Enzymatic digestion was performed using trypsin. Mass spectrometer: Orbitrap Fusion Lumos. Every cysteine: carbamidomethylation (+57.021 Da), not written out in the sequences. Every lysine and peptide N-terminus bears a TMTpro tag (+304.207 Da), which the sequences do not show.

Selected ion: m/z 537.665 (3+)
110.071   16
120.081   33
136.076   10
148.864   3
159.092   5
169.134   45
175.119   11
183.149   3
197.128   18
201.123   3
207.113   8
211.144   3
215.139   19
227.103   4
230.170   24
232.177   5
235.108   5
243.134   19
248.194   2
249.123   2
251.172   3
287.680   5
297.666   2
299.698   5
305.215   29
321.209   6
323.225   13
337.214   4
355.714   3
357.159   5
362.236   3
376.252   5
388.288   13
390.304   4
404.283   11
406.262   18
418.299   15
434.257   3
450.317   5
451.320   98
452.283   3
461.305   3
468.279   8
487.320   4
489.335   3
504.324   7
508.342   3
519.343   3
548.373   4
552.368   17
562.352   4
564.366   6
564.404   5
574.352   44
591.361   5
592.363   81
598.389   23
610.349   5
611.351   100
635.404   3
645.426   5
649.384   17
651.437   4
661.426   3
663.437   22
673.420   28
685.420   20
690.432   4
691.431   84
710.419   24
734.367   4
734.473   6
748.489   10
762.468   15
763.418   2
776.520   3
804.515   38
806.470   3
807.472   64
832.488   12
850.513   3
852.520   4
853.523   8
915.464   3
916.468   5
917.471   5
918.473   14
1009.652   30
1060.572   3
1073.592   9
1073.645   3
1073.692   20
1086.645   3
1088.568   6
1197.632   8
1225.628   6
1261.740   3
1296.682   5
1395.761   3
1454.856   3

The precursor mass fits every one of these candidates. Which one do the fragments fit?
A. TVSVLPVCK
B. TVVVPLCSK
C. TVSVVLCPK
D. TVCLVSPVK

It is A, TVSVLPVCK.

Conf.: 0.99
Fragment annotation:
451.32 y1
611.35 y2
710.42 y3
355.71 y3 2+
807.47 y4
406.26 b1
592.36 b3
691.43 b4
804.52 b5
297.67 y2-NH3 2+
487.32 b2-H2O
574.35 b3-H2O
673.42 b4-H2O
564.37 a3
663.44 a4
776.52 a5
169.13 internal PV-CO
183.15 internal LP-CO
197.13 internal PV
211.14 internal LP
357.16 internal PVC
305.22 cleaved tag